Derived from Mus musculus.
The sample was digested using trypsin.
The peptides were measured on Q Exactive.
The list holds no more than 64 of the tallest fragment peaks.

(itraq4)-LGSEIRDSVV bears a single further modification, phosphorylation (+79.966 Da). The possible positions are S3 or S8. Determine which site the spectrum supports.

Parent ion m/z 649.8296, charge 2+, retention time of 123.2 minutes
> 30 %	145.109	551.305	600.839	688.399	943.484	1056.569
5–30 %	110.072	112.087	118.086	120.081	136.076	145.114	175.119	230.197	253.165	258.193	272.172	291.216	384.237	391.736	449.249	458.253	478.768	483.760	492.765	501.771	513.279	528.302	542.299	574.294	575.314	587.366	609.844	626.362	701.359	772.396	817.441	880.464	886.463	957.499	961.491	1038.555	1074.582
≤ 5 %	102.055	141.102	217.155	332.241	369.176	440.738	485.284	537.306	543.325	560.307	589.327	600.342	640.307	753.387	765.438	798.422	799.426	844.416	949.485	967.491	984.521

Site = S3; peptide = (itraq4)-LGS(ph)EIRDSVV. Take y5 at 575.314, y6 at 688.399 and y7 at 817.441: this evidence fits S3 and not S8.

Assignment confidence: very high, 99%
Annotated peaks:
102.06  immonium E
112.09  immonium R-NH3
118.09  y1
145.11  cleaved tag
217.16  y2
230.20  a1
258.19  b1
384.24  b3-H3PO4
391.74  b6-H3PO4++
449.25  b7-H3PO4++
492.77  b8-H3PO4++
513.28  b4-H3PO4
542.30  b9-H3PO4++
575.31  y5
600.84  p-H3PO4++
626.36  b5-H3PO4
688.40  y6
799.43  y7-H2O
817.44  y7
886.46  y8-H3PO4
943.48  y9-H3PO4
984.52  b8-H3PO4